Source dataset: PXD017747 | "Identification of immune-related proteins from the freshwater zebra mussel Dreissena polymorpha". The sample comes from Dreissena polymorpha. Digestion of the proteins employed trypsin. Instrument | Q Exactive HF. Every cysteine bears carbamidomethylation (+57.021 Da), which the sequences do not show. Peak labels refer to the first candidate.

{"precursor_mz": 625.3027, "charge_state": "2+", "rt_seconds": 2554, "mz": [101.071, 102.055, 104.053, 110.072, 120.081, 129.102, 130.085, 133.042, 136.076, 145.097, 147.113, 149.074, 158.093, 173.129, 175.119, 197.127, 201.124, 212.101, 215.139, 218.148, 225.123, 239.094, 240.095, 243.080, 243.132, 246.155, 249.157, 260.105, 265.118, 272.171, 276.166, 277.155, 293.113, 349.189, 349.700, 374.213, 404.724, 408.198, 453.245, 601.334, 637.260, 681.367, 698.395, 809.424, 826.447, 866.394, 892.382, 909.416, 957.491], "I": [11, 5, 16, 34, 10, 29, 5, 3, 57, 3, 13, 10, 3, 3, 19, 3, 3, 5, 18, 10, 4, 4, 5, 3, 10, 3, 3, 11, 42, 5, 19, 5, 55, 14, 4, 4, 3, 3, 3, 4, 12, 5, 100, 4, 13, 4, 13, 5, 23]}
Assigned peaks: 175.119 y1, 246.155 y2, 374.213 y3, 601.334 y5, 698.395 y6, 349.700 y6²⁺, 826.447 y7, 957.491 y8, 293.113 b2, 158.093 y1-NH3, 681.367 y6-NH3, 809.424 y7-NH3, 265.118 a2, 212.101 PN internal, 260.105 MQ internal, 453.245 QPNL internal, 101.071 imm. Q, 102.055 imm. E, 104.053 imm. M, 136.076 imm. Y
Call: YEMQPNLQAR - 99%
Modifications: none
Calculated mass: 1248.5921 Da
Precursor mass error: -1.0 ppm
Intensity explained: 60%
Backbone bonds with an ion: 7 of 9